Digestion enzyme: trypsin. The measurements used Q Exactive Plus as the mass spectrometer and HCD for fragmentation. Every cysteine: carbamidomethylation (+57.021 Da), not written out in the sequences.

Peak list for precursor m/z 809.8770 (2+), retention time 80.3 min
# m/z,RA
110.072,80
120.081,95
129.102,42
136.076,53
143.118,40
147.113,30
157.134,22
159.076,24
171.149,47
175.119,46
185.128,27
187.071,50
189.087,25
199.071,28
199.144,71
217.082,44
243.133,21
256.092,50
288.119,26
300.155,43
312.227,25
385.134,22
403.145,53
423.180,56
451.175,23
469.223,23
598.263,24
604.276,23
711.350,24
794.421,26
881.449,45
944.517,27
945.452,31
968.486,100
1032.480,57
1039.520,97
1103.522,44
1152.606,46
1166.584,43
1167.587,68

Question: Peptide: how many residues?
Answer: Peptide length = 14 residues.

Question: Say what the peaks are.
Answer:
  175.12 y1 +R
  469.22 y3 +FM(+15.99)
  598.26 y4 +E
  711.35 y5 +L
  945.45 y7 +SF
  1032.48 y8 +S
  1103.52 y9 +A
  217.08 b2 +DT
  403.15 b4 +GE
  794.42 y6-CH4SO
  881.45 y7-CH4SO
  968.49 y8-CH4SO
  1039.52 y9-CH4SO
  1152.61 y10-CH4SO
  199.07 b2-H2O
  256.09 b3-H2O
  385.13 b4-H2O
  189.09 a2
  288.12 internal TGE
  300.16 internal GEL
  120.08 imm. F

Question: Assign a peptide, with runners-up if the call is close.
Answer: DTGELASSFLEFM(+15.99)R
Chance of being right: 0.99

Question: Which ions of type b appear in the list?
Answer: b2 and b4.